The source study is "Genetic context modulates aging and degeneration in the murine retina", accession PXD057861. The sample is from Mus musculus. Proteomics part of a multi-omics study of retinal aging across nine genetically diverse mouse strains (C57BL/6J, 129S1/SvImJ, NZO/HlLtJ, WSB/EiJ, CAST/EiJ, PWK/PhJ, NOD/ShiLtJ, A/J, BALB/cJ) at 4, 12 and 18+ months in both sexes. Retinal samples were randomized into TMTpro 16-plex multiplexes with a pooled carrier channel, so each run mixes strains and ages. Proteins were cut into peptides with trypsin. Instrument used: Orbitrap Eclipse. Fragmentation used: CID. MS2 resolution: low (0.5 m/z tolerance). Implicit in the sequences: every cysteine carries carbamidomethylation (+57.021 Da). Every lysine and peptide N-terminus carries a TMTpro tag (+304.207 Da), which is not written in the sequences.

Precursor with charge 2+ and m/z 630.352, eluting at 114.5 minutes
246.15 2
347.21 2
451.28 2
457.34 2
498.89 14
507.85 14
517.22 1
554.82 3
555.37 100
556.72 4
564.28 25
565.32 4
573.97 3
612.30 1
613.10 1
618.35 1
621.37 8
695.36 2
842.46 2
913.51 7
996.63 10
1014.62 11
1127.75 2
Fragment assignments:
m/z 1014.62: b6
m/z 996.63: b6-18
m/z 621.37: precursor-18^2
m/z 913.51: b5
m/z 695.36: b3
m/z 246.15: y2
m/z 1127.75: b7
m/z 842.46: b4
m/z 347.21: y3
Shortlist:
  YLNFATLN, 99%
Molecular formula: C53[13C]7H91N11[15N]2O16; Theoretical neutral mass: 1258.6882 Da; Source protein: Rod cGMP-specific 3',5'-cyclic phosphodiesterase subunit beta (Pde6b, P23440); Taxon: Mus musculus; Neutral mass: 1258.689 Da; Order taken from the database: Y1-N3